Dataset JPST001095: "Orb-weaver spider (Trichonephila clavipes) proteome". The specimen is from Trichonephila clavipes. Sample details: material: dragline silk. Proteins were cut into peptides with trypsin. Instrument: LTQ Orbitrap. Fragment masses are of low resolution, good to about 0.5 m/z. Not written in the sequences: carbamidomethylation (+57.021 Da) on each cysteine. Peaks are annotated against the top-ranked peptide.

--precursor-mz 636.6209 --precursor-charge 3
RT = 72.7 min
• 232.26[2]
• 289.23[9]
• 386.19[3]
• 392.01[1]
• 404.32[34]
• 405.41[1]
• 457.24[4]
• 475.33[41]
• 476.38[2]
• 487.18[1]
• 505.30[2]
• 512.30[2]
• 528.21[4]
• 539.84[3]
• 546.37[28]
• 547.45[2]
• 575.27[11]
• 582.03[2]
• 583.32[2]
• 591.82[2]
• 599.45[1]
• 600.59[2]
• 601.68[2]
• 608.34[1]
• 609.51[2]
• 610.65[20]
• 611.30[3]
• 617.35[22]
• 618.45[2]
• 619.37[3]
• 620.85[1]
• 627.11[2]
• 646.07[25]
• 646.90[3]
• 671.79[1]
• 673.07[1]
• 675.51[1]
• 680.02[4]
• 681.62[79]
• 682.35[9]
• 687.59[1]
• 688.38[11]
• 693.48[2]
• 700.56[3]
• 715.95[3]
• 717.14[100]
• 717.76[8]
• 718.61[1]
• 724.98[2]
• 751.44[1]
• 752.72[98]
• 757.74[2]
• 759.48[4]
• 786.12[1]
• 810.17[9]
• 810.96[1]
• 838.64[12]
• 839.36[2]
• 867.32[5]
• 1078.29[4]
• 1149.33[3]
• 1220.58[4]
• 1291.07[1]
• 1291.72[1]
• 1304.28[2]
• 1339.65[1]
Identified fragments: none made
Matches: unknown
Neutral mass: 1906.841 Da